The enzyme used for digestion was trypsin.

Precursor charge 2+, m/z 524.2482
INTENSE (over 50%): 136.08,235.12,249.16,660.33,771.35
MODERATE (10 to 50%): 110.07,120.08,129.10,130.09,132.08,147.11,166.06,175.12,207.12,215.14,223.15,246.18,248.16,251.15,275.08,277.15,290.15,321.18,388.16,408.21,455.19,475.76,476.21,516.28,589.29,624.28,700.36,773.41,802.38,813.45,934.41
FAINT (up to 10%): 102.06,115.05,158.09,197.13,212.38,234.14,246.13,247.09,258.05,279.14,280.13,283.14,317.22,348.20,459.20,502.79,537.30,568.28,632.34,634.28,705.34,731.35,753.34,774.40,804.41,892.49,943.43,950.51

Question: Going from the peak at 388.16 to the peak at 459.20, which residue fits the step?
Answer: The step is 71.04; alanine (A) has residue mass 71.04 and matches it.

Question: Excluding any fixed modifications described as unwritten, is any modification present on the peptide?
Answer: Yes, it bears carbamidomethylation on C2.

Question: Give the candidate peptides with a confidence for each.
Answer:
1. NC[Carbamidomethyl]LALADDR, probability 99%

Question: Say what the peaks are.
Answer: 660.33 y(6); 773.41 y(7); 275.08 b(2); 290.15 y(2); 175.12 y(1); 589.29 y(5); 388.16 b(3); 476.21 y(4); 158.09 y(1)-17; 247.09 a(2); 258.05 b(2)-17; 459.20 b(4)

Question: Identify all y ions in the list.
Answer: y1, y2, y4, y5, y6 and y7.

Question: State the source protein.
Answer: Core histone macro-H2A.1 (Macroh2a1, Q9QZQ8), residues 293 to 301.